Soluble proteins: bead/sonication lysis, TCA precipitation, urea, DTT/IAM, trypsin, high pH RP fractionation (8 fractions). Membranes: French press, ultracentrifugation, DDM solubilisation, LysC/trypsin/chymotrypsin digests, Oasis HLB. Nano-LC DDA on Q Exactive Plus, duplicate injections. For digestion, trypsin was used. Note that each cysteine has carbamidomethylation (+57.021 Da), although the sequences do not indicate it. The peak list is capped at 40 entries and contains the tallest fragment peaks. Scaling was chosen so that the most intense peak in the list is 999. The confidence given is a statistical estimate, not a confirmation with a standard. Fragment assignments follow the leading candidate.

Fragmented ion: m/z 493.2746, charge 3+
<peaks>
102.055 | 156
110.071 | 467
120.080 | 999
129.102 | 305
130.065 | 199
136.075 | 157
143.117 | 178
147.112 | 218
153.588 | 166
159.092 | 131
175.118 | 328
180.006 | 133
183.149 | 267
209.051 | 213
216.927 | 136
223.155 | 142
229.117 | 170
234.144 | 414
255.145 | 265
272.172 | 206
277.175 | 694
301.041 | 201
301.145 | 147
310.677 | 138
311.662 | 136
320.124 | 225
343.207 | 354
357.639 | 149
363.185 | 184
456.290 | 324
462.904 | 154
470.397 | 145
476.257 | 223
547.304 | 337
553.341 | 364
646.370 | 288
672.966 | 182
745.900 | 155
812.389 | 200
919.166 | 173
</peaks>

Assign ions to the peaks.
  175.12 y1
  272.17 y2
  343.21 y3
  456.29 y4
  553.34 y5
  277.18 y5^2+
  812.39 b7
  255.15 y2-NH3
  229.12 int LD
  102.06 E immonium
  110.07 H immonium
  120.08 F immonium

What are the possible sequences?
FEIHLDGIPLAPR - 99%